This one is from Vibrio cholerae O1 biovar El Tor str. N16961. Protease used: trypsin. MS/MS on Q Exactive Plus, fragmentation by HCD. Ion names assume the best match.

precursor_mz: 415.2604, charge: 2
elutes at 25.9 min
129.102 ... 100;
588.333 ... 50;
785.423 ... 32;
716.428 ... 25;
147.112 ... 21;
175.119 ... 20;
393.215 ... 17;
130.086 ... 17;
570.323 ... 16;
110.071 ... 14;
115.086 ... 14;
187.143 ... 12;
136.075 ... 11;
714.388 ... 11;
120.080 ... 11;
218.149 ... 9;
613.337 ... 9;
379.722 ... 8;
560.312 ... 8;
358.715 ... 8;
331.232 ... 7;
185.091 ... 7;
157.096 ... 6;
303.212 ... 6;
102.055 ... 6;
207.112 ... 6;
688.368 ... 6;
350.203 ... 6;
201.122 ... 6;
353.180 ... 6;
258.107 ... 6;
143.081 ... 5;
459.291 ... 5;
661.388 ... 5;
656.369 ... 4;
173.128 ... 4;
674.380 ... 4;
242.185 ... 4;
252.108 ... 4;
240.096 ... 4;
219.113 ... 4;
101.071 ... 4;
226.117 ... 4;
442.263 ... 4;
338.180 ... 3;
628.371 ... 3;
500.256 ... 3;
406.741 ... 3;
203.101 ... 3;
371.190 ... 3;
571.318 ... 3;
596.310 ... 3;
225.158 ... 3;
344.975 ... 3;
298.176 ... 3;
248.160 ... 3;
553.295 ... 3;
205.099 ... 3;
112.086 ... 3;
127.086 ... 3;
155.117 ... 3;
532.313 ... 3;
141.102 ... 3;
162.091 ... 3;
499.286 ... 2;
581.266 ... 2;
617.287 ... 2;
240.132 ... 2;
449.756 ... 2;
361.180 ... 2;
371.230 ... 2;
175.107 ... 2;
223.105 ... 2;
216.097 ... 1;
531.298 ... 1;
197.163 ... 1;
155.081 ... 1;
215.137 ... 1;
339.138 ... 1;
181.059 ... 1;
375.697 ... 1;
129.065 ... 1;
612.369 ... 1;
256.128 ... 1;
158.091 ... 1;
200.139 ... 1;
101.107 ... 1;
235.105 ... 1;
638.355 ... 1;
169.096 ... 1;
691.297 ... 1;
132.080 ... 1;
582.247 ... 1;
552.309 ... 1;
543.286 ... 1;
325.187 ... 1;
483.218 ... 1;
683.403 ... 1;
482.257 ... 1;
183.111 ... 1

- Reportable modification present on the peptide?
  No.

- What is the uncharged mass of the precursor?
  By the relation M = (m/z − 1.00728) × 2, M is 828.506 Da.

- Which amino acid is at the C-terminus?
  That is lysine (K).

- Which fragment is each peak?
  y1 +K at 147.112, y2 +A at 218.149, y3 +L at 331.232, y4 +Q at 459.291, y5 +E at 588.333, y6 +K at 716.428, y6++ at 358.715, b2 +LK at 242.185, b3 +E at 371.230, b4 +Q at 499.286, b5 +L at 612.369, b6 +A at 683.403, y1-H2O at 129.102, y1-NH3 at 130.086, y2-H2O at 200.139, y2-NH3 at 201.122, y4-NH3 at 442.263, y5-H2O at 570.323, y6-NH3++ at 350.203, b2-NH3 at 225.158, b4-NH3 at 482.257, b5-NH3++ at 298.176, internal-EQL-H2O at 353.180, internal-EQL at 371.190, immonium Q at 101.071, immonium K at 101.107, immonium E at 102.055

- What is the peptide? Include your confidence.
  1. LKEQLAK	0.90

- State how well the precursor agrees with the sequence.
  Since the calculated m/z is 415.2607, the error works out to -0.8 ppm.